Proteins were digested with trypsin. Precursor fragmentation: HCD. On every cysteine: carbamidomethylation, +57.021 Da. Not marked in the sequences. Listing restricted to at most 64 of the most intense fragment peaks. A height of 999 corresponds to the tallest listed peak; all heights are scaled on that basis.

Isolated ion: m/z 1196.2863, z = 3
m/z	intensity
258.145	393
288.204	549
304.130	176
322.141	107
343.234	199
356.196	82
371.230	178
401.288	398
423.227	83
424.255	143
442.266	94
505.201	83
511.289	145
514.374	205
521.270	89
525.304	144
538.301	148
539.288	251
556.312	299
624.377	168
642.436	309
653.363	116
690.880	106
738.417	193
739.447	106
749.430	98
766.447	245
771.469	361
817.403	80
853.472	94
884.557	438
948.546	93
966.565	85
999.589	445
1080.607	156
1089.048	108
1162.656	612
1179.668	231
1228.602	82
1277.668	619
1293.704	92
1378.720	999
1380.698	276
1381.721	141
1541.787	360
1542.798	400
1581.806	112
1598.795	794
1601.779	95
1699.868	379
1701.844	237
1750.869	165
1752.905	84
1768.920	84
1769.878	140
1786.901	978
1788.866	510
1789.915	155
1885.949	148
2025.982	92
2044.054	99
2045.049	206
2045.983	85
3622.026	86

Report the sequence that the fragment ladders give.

From precursor m/z 1196.2863 and charge 3+, the neutral mass comes to 3585.837 Da.

y series from the C-terminal end, starting value H2O + H+ (19.018):
y2 288.204: +269.186 = a gap consistent with L/I + R
y3 401.288: +113.084 = L/I
y4 514.374: +113.086 = L/I
y5 642.436: +128.062 = Q
y6 771.469: +129.033 = E
y7 884.557: +113.088 = L/I
y8 999.589: +115.032 = D
y9 1162.656: +163.067 = Y
y10 1277.668: +115.012 = D
y11 1378.720: +101.052 = T
y12 1541.787: +163.067 = Y
y13 1598.795: +57.008 = G
y(n) 1885.949: +287.154 = a gap consistent with M + R
Last y ion to whole peptide (MH+): 1700.90 = residues left unassigned

b ladder from the N-terminus, baseline proton = 1.007:
b(n) 258.145: +257.138 = a gap consistent with E + K, or R + T
b(n) 371.230: +113.085 = L/I
b(n) 442.266: +71.036 = A
b(n) 556.312: +114.046 = N
b(n) 653.363: +97.051 = P
b(n) 766.447: +113.084 = L/I
b(n) 853.472: +87.025 = S
b(n) 966.565: +113.093 = L/I
b(n) 1080.607: +114.042 = N
b(n) 1179.668: +99.061 = V
b(n) 1293.704: +114.036 = N

Given the precursor mass, the b ion at 1293.704 and the y ion at 1885.949 break bonds that are 408.20 apart: residues left unassigned

So far the sequence reads {257.138}LANPLSLNVN{408.20}{287.154}GYTDYDLEQLL{269.186}, with masses in place of the unread parts. Any L could be I.

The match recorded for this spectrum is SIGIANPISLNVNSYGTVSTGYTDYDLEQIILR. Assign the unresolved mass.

- SIG: calculated 257.138, observed 257.138
- SYGT: calculated 408.164, observed 408.20
- VST: calculated 287.148, observed 287.154
- LR: calculated 269.185, observed 269.186
Calculated mass 3585.820 Da; observed 3585.837 Da.

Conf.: high
Interpreted peaks:
mz,ion
288.20,y2
401.29,y3
514.37,y4
642.44,y5
771.47,y6
884.56,y7
999.59,y8
1162.66,y9
1277.67,y10
1378.72,y11
1541.79,y12
1598.80,y13
1699.87,y14
1786.90,y15
1885.95,y16
2044.05,y18
258.15,b3
371.23,b4
442.27,b5
556.31,b6
653.36,b7
766.45,b8
853.47,b9
966.57,b10
1080.61,b11
1179.67,b12
1293.70,b13
1581.81,y13-NH3
1769.88,y15-NH3
2025.98,y18-H2O
424.26,b5-H2O
538.30,b6-H2O
539.29,b6-NH3
749.43,b8-NH3
948.55,b10-H2O
343.23,a4
304.13,int YGT-H2O
322.14,int YGT
356.20,int GIAN
525.30,int PISLN
624.38,int PISLNV
1542.80,y12 isotope
2045.05,y18 isotope